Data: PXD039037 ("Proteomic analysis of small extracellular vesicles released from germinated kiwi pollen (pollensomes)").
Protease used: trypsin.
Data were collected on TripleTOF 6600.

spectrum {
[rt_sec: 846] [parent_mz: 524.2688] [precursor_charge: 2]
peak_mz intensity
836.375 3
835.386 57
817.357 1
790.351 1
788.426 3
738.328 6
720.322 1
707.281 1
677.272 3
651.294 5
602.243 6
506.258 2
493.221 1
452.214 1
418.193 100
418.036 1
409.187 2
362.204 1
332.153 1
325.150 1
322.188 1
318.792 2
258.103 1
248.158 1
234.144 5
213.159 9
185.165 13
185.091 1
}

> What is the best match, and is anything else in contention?
LVPSSASGDSK [near certain]

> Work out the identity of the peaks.
185.091: int PS, 185.165: a2, 213.159: b2, 234.144: y2, 409.187: y9-H2O++, 418.193: y9++, 493.221: y5, 651.294: y7, 720.322: y8-H2O, 738.328: y8, 817.357: y9-H2O, 835.386: y9